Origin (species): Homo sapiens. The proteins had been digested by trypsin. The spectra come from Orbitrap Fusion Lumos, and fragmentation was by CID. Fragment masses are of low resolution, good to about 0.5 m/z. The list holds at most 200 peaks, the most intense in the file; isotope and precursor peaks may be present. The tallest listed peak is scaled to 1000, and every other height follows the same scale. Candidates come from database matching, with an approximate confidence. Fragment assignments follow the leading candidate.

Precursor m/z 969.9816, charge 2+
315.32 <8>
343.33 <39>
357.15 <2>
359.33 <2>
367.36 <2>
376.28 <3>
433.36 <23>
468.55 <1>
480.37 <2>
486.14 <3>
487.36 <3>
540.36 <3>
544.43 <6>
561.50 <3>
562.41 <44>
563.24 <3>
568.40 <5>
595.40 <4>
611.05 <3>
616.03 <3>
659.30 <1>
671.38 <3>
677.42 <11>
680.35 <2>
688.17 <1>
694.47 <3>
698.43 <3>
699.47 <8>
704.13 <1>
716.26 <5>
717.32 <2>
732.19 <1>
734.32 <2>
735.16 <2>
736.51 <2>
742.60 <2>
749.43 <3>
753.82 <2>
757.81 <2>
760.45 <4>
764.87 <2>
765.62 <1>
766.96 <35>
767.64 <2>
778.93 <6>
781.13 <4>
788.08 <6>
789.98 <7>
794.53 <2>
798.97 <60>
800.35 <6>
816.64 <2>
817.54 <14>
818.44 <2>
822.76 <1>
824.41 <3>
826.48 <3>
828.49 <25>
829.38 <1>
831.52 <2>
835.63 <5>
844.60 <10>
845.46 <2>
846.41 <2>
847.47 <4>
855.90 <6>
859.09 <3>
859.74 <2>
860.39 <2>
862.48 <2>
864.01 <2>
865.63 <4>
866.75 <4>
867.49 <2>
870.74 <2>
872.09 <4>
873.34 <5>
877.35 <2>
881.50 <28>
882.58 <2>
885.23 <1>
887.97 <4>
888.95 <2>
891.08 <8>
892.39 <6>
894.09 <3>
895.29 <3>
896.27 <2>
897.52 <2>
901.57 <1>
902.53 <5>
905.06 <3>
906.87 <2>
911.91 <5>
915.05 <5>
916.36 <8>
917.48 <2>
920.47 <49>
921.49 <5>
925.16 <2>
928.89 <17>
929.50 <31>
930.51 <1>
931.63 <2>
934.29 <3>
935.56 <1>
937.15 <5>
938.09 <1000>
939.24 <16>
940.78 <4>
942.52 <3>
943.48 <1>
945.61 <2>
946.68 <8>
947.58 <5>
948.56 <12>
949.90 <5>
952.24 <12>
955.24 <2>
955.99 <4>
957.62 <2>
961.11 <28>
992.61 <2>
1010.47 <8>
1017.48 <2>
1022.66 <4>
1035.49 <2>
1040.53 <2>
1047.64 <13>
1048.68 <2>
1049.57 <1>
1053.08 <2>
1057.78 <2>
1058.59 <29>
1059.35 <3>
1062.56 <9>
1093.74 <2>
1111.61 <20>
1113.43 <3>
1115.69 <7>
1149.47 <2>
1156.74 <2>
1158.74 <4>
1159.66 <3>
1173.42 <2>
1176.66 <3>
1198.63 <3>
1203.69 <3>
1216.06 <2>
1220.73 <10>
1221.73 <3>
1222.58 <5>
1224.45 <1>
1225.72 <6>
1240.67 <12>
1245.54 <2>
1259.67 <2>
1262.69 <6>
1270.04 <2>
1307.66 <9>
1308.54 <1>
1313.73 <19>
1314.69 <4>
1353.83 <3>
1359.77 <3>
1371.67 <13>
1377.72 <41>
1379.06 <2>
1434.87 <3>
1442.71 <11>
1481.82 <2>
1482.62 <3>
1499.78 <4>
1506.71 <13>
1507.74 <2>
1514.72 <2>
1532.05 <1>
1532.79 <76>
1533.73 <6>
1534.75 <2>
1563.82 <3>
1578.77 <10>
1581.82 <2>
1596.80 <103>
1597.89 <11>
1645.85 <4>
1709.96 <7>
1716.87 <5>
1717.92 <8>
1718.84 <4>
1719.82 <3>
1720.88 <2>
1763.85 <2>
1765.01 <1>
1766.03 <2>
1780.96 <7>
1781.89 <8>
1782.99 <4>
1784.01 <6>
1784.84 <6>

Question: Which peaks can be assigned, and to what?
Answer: 433.36: y2, 562.41: y3, 881.50: y6, 1596.80: y12, 798.97: y12 2+, 343.33: b1, 828.49: b5, 929.50: b6, 1058.59: b7, 1377.72: b10, 961.11: parent-H2O 2+, 563.24: y3 13C, 829.38: b5 13C, 882.58: y6 13C, 930.51: b6 13C, 1597.89: y12 13C

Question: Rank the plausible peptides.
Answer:
1) [+229.1629]-LPQMETEGM[+15.9949]DEGK[+229.1629] - confident

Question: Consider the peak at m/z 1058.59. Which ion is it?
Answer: The ion observed at m/z 1058.59 is b7. It represents the first 7 residues (LPQMETE), charge 1+.

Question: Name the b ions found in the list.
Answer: b1, b5, b6, b7 and b10.

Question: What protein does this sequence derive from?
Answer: E3 ubiquitin-protein ligase UBR4 (UBR4, Q5T4S7), residues 2596 to 2608.